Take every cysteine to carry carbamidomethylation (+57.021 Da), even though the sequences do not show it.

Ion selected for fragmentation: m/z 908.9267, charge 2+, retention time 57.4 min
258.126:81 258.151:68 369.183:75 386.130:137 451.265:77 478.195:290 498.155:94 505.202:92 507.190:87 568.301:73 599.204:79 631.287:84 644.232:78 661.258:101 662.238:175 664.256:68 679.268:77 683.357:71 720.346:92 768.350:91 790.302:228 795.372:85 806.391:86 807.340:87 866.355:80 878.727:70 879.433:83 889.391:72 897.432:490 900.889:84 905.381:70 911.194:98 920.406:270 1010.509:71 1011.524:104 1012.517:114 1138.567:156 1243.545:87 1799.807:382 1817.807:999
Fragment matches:
- 897.432: y7
- 478.195: int. DSFQ
- 920.406: b8
- 790.302: b7-17
- 662.238: b6-17
- 1138.567: y9
- 386.130: b4-18
- 661.258: b6-18
- 879.433: y7-18
- 451.265: y3
- 679.268: b6
- 1010.509: y8
Proposed peptides:
  NSDSFQQISETEIYR 90%
Modified residues: none
Elemental formula: C77H117N21O30
Theoretical neutral mass: 1815.8275 Da
Share of listed intensity explained: 38%
Bond coverage: 4 of 14
From protein: Beta-carotene 15,15'-monooxygenase (SAMN05444388_105143, A0A1M5NVV2)
Residues: 14-28
Organism: Flavobacterium johnsoniae
Measured neutral mass: 1815.839 Da
Residues whose order the peaks leave open: N1-Q6, S9-E12, I13-R15

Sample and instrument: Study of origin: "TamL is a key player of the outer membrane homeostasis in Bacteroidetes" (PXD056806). Organism(s): Flavobacterium johnsoniae. Experimental condition: medium: CYE medium. Digestion protease: trypsin. Instrument | timsTOF Pro.